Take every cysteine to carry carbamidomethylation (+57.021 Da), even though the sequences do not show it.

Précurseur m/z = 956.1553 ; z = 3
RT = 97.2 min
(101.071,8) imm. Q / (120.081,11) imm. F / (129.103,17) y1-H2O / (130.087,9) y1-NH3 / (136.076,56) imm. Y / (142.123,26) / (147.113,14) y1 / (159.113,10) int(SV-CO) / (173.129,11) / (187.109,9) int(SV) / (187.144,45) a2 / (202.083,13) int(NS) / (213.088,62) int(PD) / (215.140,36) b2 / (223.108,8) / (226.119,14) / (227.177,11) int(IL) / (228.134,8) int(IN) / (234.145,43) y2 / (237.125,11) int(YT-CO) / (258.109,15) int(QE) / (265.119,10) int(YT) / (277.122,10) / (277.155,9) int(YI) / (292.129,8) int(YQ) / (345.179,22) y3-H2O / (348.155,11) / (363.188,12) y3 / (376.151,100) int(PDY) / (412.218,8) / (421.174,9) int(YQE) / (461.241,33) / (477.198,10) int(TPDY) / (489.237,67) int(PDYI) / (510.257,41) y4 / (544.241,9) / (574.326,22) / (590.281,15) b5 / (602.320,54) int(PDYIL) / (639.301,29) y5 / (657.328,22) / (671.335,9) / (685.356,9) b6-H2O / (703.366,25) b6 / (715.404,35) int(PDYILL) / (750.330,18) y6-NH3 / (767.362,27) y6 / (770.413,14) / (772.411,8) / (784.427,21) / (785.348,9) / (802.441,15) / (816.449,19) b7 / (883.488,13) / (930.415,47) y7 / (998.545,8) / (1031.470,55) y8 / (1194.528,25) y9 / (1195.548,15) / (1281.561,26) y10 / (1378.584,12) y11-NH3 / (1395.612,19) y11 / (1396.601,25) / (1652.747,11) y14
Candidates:
  ITPDYILLSVVGSINSYTYQEFESK, very strong, 99%
PTMs: none; Chemical formula: C132H200N28O43; Monoisotopic mass: 2865.4324 Da; Mass error: +4.1 ppm; Share of listed intensity explained: 78%; Bond coverage: 16 of 24; Measured neutral mass: 2865.444 Da

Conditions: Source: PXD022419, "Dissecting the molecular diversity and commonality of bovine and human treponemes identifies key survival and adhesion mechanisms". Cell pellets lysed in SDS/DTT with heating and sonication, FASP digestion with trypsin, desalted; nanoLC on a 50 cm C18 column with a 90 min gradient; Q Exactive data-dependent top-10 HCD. Conditions of this sample: material: cell pellet. Proteins were cut into peptides with trypsin. Acquired on Q Exactive.